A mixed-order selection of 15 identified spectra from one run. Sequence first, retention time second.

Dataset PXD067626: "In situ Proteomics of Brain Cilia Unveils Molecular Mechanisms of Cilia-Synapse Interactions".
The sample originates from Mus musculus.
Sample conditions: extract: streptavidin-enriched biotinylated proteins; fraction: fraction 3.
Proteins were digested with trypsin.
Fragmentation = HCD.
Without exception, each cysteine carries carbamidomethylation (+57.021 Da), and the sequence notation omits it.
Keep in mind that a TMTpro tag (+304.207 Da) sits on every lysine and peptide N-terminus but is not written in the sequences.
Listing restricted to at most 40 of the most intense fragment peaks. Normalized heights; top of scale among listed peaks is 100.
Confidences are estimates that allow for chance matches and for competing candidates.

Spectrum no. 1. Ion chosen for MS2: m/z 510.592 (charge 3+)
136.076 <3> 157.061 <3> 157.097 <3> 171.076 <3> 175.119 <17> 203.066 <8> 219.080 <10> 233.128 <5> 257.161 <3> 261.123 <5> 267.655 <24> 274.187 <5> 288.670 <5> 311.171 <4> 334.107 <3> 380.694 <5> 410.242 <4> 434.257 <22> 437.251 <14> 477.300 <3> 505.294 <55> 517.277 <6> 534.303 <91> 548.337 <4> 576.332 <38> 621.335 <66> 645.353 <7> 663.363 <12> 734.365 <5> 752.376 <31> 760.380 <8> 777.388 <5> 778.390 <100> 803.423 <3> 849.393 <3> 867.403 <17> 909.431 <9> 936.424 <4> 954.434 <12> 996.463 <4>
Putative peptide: EAASDMSPYVR
Posterior probability: 99%
Peak labels: 136.076 Imm-Y | 175.119 y1 | 203.066 int. SD | 219.080 int. MS | 233.128 int. PY-CO | 257.161 y2-NH3 | 261.123 int. PY | 267.655 y4 2+ | 274.187 y2 | 311.171 y5 2+ | 334.107 int. SDM | 434.257 b1 | 437.251 y3 | 477.300 a2 | 505.294 b2 | 517.277 y4-NH3 | 534.303 y4 | 548.337 a3 | 576.332 b3 | 621.335 y5 | 645.353 b4-H2O | 663.363 b4 | 734.365 y6-H2O | 752.376 y6 | 760.380 b5-H2O | 778.390 b5 | 849.393 y7-H2O | 867.403 y7 | 909.431 b6 | 936.424 y8-H2O | 954.434 y8 | 996.463 b7
Eluted at 34.5 min

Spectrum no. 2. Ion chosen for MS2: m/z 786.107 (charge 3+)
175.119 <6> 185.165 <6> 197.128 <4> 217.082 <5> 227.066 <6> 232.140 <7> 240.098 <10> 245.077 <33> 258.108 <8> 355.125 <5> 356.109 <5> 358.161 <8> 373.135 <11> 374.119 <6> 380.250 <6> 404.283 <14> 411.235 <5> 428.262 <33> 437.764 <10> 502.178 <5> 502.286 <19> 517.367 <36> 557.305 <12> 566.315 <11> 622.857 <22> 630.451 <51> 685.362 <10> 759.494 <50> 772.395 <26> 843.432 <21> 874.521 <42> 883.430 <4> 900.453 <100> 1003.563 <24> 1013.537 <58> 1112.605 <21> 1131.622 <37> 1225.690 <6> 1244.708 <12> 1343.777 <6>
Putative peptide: VIIEDEQLVLGASQEPVGR
Posterior probability: 99%
Peak labels: 175.119 y1 | 197.128 int. PV | 217.082 int. ED-CO | 227.066 int. ED-H2O | 232.140 y2 | 240.098 int. EQ-H2O | 245.077 int. ED | 258.108 int. EQ | 355.125 int. DEQ-H2O | 356.109 int. EDE-H2O | 358.161 int. IED | 373.135 int. DEQ | 374.119 int. EDE | 404.283 b1 | 411.235 y4-NH3 | 428.262 y4 | 502.178 int. EDEQ | 517.367 b2 | 557.305 y5 | 630.451 b3 | 685.362 y6 | 759.494 b4 | 772.395 y7 | 843.432 y8 | 874.521 b5 | 883.430 y9-NH3 | 900.453 y9 | 1003.563 b6 | 1013.537 y10 | 1112.605 y11 | 1131.622 b7 | 1225.690 y12 | 1244.708 b8 | 1343.777 b9
Eluted at 77.2 min

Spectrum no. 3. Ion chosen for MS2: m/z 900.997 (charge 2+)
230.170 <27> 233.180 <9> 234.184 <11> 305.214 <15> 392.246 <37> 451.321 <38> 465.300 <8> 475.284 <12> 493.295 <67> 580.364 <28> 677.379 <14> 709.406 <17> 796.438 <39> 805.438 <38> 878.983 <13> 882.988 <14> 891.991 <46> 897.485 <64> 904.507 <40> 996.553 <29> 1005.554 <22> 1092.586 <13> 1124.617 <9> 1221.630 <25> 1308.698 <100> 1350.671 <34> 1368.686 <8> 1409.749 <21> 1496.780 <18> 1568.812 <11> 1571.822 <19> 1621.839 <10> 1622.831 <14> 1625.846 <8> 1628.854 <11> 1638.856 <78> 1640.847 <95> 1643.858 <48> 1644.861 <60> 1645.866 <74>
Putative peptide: STPSQVTSEEK
Posterior probability: 99%
Peak labels: 305.214 cleaved tag | 392.246 b1 | 451.321 y1 | 465.300 a2 | 475.284 b2-H2O | 493.295 b2 | 580.364 y2 | 677.379 b4 | 709.406 y3 | 796.438 y4 | 805.438 b5 | 891.991 precursor-H2O 2+ | 897.485 y5 | 904.507 b6 | 996.553 y6 | 1005.554 b7 | 1092.586 b8 | 1124.617 y7 | 1221.630 b9 | 1308.698 y9 | 1350.671 b10 | 1409.749 y10
Eluted at 26.8 min

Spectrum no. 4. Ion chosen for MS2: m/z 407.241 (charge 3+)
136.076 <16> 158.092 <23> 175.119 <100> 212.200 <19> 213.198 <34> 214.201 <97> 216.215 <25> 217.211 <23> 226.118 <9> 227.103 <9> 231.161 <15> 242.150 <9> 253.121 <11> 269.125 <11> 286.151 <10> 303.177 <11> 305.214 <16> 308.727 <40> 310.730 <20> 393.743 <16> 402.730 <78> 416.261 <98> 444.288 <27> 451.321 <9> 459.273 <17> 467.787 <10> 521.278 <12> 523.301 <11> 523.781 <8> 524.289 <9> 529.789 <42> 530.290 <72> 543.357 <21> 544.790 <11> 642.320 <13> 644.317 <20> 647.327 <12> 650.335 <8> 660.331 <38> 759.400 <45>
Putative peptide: RVEDLQR
Posterior probability: 95%
Peak labels: 158.092 y1-NH3 | 175.119 y1 | 231.161 b1 2+ | 242.150 int. LQ | 286.151 y2-NH3 | 303.177 y2 | 305.214 cleaved tag | 402.730 b4 2+ | 416.261 y3 | 459.273 b5 2+ | 523.301 b6 2+ | 543.357 b2-NH3 | 642.320 y5-H2O | 660.331 y5 | 759.400 y6
Eluted at 15.8 min

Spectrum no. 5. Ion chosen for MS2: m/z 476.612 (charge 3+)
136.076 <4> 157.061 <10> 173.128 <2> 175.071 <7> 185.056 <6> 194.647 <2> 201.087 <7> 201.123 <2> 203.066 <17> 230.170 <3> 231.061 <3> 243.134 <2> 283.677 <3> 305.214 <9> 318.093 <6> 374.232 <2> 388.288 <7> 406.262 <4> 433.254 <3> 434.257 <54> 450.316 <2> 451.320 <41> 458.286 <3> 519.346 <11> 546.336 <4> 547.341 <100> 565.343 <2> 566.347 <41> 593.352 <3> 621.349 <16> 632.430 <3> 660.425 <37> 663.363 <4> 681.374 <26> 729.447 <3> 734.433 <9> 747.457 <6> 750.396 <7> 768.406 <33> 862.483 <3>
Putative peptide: EILSDDK
Posterior probability: 99%
Peak labels: 173.128 int. LS-CO | 175.071 int. SD-CO | 185.056 int. SD-H2O | 201.123 int. LS | 203.066 int. SD | 231.061 int. DD | 283.677 y2 2+ | 305.214 cleaved tag | 318.093 int. SDD | 406.262 a1 | 434.257 b1 | 451.320 y1 | 519.346 a2 | 547.341 b2 | 566.347 y2 | 632.430 a3 | 660.425 b3 | 663.363 y3-H2O | 681.374 y3 | 729.447 b4-H2O | 747.457 b4 | 750.396 y4-H2O | 768.406 y4 | 862.483 b5
Eluted at 43.1 min

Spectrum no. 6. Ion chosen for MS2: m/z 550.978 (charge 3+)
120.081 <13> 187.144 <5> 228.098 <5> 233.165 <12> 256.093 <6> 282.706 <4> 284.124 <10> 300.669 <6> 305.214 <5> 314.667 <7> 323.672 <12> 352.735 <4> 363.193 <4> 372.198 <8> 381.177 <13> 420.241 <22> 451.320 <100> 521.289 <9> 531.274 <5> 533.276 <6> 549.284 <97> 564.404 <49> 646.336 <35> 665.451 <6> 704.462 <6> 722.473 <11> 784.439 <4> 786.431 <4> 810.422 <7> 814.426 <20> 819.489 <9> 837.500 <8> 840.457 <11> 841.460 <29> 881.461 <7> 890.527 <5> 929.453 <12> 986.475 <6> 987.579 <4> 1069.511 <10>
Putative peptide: DEPPADGTLK
Posterior probability: 99%
Peak labels: 282.706 y2 2+ | 284.124 int. PAD | 305.214 cleaved tag | 352.735 y4-H2O 2+ | 381.177 int. PPAD | 420.241 b1 | 451.320 y1 | 521.289 a2 | 531.274 b2-H2O | 549.284 b2 | 564.404 y2 | 646.336 b3 | 665.451 y3 | 704.462 y4-H2O | 722.473 y4 | 786.431 a5 | 814.426 b5 | 819.489 y5-H2O | 837.500 y5 | 890.527 y6-H2O | 929.453 b6 | 986.475 b7 | 987.579 y7-H2O | 1069.511 b8-H2O
Eluted at 35.2 min

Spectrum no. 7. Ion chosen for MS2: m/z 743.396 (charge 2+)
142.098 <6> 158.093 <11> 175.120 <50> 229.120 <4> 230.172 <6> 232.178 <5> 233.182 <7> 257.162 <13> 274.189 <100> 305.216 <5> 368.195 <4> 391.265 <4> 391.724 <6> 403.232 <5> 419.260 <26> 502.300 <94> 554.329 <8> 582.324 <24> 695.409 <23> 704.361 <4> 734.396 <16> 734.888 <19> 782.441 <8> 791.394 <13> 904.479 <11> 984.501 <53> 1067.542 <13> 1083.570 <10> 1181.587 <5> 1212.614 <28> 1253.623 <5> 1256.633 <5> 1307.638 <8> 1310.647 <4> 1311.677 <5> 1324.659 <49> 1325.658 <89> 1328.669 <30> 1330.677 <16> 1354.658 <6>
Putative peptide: NYLSSDVEVR
Posterior probability: 99%
Peak labels: 158.093 y1-NH3 | 175.120 y1 | 229.120 int. VE | 257.162 y2-NH3 | 274.189 y2 | 305.216 cleaved tag | 391.265 a1 | 403.232 y3 | 419.260 b1 | 502.300 y4 | 554.329 a2 | 582.324 b2 | 695.409 b3 | 704.361 y6 | 734.396 precursor-H2O 2+ | 734.888 precursor-NH3 2+ | 782.441 b4 | 791.394 y7 | 904.479 y8 | 984.501 b6 | 1067.542 y9 | 1083.570 b7 | 1212.614 b8 | 1311.677 b9
Eluted at 42.7 min

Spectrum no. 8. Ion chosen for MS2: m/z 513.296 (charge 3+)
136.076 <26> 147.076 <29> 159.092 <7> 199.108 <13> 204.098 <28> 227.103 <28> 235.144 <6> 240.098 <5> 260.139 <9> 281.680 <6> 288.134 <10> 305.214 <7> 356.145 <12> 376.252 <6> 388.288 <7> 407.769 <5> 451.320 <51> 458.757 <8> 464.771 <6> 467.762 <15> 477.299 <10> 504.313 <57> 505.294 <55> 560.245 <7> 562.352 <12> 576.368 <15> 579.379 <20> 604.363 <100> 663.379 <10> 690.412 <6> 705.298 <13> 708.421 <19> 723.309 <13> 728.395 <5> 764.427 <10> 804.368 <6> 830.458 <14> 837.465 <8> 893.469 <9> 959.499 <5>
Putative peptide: AEVPEEQK
Posterior probability: 99%
Peak labels: 199.108 int. PE-CO | 227.103 int. PE | 281.680 y2-NH3 2+ | 305.214 cleaved tag | 356.145 int. PEE | 376.252 b1 | 451.320 y1 | 458.757 y5-H2O 2+ | 467.762 y5 2+ | 477.299 a2 | 505.294 b2 | 562.352 y2-NH3 | 576.368 a3 | 579.379 y2 | 604.363 b3 | 690.412 y3-H2O | 708.421 y3 | 830.458 b5 | 837.465 y4 | 959.499 b6
Eluted at 28.9 min

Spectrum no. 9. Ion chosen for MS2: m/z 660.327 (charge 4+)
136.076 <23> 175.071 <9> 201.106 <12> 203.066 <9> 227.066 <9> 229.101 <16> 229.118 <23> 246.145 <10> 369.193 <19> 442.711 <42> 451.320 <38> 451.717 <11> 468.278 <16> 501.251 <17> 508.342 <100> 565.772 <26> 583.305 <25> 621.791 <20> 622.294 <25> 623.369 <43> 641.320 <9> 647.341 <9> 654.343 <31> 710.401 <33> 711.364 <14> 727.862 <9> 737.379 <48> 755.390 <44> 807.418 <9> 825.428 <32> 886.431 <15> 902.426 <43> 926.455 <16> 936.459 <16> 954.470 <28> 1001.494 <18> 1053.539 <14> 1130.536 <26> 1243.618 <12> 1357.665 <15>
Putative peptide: YDATM[Oxidation]VEINPMVEDSDGK
Posterior probability: 99%
Peak labels: 136.076 Imm-Y | 175.071 int. DS-CO | 201.106 int. PM-CO | 203.066 int. DS | 229.101 int. PM | 229.118 int. VE | 451.320 y1 | 468.278 b1 | 508.342 y2 | 583.305 b2 | 623.369 y3 | 641.320 y9 2+ | 654.343 b3 | 710.401 y4 | 737.379 b4-H2O | 755.390 b4 | 807.418 y5-H2O | 825.428 y5 | 902.426 b5 | 936.459 y6-H2O | 954.470 y6 | 1001.494 b6 | 1053.539 y7 | 1130.536 b7 | 1243.618 b8 | 1357.665 b9
Eluted at 68.6 min

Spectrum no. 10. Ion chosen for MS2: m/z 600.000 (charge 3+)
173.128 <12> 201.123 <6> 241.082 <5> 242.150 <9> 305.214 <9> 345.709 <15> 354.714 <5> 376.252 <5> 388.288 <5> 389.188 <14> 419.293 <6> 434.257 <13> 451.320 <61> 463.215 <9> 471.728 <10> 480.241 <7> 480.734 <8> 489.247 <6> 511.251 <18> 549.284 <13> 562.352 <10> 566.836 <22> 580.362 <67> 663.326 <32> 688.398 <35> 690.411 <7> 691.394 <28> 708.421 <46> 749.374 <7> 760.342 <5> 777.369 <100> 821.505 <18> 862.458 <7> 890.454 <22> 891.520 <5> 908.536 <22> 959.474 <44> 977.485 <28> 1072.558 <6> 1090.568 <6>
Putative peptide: EDNNLSLQEK
Posterior probability: 99%
Peak labels: 173.128 int. LS-CO | 201.123 int. LS | 242.150 int. LQ | 305.214 cleaved tag | 345.709 y3-H2O 2+ | 354.714 y3 2+ | 434.257 b1 | 451.320 y1 | 549.284 b2 | 562.352 y2-H2O | 580.362 y2 | 663.326 b3 | 690.411 y3-H2O | 691.394 y3-NH3 | 708.421 y3 | 749.374 a4 | 760.342 b4-NH3 | 777.369 b4 | 821.505 y4 | 862.458 a5 | 890.454 b5 | 908.536 y5 | 959.474 b6-H2O | 977.485 b6 | 1072.558 b7-H2O | 1090.568 b7
Eluted at 40.2 min

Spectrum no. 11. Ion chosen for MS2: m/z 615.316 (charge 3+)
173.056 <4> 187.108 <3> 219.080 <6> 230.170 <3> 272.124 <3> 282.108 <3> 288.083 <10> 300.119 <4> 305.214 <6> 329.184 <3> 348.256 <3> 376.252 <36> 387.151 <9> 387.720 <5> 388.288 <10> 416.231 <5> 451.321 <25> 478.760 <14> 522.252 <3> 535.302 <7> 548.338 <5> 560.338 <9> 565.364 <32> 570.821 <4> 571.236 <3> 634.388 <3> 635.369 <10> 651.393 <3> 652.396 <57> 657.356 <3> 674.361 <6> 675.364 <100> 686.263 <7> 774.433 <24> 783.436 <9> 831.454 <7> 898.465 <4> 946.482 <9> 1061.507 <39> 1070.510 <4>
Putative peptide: APSDVGDDMSNK
Posterior probability: 99%
Peak labels: 173.056 int. GD | 219.080 int. MS | 272.124 int. DVG | 282.108 int. PSD-H2O | 288.083 int. GDD | 300.119 int. PSD | 305.214 cleaved tag | 348.256 a1 | 376.252 b1 | 387.151 int. DVGD | 451.321 y1 | 548.338 y2-NH3 | 560.338 b3 | 565.364 y2 | 571.236 int. PSDVGD | 634.388 y3-H2O | 635.369 y3-NH3 | 652.396 y3 | 657.356 b4-H2O | 675.364 b4 | 774.433 b5 | 783.436 y4 | 831.454 b6 | 898.465 y5 | 946.482 b7 | 1061.507 b8 | 1070.510 y7
Eluted at 35.5 min

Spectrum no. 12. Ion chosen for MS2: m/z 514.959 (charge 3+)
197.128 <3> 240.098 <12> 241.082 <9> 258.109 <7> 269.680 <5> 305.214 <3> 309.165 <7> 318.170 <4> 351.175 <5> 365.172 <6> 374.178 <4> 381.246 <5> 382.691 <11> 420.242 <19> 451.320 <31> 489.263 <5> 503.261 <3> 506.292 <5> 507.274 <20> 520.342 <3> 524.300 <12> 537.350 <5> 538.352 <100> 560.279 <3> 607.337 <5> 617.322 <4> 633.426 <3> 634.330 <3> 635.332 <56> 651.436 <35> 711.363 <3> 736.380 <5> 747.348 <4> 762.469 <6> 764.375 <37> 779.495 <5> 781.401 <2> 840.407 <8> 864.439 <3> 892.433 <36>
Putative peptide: DSQEQLSK
Posterior probability: 99%
Peak labels: 240.098 int. QE-H2O | 258.109 int. QE | 269.680 y2 2+ | 305.214 cleaved tag | 381.246 y4-H2O 2+ | 420.242 b1 | 451.320 y1 | 489.263 b2-H2O | 507.274 b2 | 520.342 y2-H2O | 538.352 y2 | 607.337 a3 | 617.322 b3-H2O | 633.426 y3-H2O | 635.332 b3 | 651.436 y3 | 736.380 a4 | 747.348 b4-NH3 | 762.469 y4-NH3 | 764.375 b4 | 779.495 y4 | 864.439 a5 | 892.433 b5
Eluted at 24.0 min

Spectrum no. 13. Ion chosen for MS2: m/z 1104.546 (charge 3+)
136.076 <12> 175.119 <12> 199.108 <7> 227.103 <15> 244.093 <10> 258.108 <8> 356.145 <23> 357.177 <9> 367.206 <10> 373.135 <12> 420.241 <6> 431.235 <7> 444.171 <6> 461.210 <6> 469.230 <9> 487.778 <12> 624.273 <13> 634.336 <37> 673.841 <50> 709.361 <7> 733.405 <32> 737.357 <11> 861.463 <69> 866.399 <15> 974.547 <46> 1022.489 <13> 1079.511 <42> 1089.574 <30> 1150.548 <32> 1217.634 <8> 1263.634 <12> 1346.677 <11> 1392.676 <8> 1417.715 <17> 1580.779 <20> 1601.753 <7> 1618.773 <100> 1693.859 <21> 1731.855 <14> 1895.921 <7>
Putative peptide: DVDVQIDQEAYLPEEIAGGVEIYNGDR
Posterior probability: 99%
Peak labels: 136.076 Imm-Y | 175.119 y1 | 199.108 int. PE-CO | 227.103 int. PE | 244.093 int. DQ | 258.108 int. QE | 356.145 int. PEE | 357.177 int. QID | 373.135 int. DQE | 420.241 b1 | 444.171 int. DQEA | 461.210 y4 | 469.230 int. LPEE | 624.273 y5 | 634.336 b3 | 733.405 b4 | 737.357 y6 | 861.463 b5 | 866.399 y7 | 974.547 b6 | 1022.489 y9 | 1079.511 y10 | 1089.574 b7 | 1150.548 y11 | 1217.634 b8 | 1263.634 y12 | 1346.677 b9 | 1392.676 y13 | 1417.715 b10 | 1580.779 b11 | 1601.753 y15-NH3 | 1618.773 y15 | 1693.859 b12 | 1731.855 y16
Eluted at 79.7 min

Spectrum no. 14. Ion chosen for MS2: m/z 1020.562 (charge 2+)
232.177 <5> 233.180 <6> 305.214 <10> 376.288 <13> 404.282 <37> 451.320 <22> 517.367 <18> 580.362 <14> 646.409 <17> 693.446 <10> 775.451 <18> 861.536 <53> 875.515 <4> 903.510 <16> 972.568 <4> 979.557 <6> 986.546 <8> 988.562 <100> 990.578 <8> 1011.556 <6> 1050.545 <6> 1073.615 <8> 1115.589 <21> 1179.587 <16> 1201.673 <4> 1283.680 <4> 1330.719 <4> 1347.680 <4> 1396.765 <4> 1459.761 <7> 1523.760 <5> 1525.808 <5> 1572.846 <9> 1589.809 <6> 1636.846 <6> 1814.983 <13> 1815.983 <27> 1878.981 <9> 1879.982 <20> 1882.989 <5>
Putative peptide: VIEEQM[Oxidation]EPALEK
Posterior probability: 99%
Peak labels: 305.214 cleaved tag | 376.288 a1 | 404.282 b1 | 451.320 y1 | 517.367 b2 | 580.362 y2 | 646.409 b3 | 693.446 y3 | 775.451 b4 | 861.536 y5 | 875.515 a5 | 903.510 b5 | 972.568 y6-H2O | 986.546 b6-CH4SO | 988.562 precursor-CH4SO 2+ | 990.578 y6 | 1011.556 precursor-H2O 2+ | 1050.545 b6 | 1073.615 y7-CH4SO | 1115.589 b7-CH4SO | 1179.587 b7 | 1201.673 y8-CH4SO | 1283.680 b9-CH4SO | 1330.719 y9-CH4SO | 1347.680 b9 | 1396.765 b10-CH4SO | 1459.761 y10-CH4SO | 1523.760 y10 | 1525.808 b11-CH4SO | 1572.846 y11-CH4SO | 1589.809 b11 | 1636.846 y11
Eluted at 56.6 min

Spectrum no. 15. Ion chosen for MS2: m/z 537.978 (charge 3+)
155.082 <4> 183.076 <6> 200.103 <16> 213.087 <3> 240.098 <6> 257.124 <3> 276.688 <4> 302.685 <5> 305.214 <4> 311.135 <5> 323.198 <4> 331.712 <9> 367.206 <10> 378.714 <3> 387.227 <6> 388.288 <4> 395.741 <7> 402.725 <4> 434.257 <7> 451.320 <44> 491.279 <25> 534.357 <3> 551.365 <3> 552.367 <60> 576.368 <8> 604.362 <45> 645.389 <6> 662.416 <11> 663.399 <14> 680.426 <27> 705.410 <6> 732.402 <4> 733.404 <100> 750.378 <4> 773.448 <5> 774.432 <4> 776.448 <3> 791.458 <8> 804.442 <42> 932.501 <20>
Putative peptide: EGLEAQQTK
Posterior probability: 99%
Peak labels: 200.103 int. AQ | 257.124 int. QQ | 276.688 y2 2+ | 305.214 cleaved tag | 331.712 y3-H2O 2+ | 395.741 y4-H2O 2+ | 434.257 b1 | 451.320 y1 | 491.279 b2 | 534.357 y2-H2O | 552.367 y2 | 576.368 a3 | 604.362 b3 | 662.416 y3-H2O | 663.399 y3-NH3 | 680.426 y3 | 705.410 a4 | 733.404 b4 | 776.448 a5 | 791.458 y4-NH3 | 804.442 b5 | 932.501 b6
Eluted at 27.8 min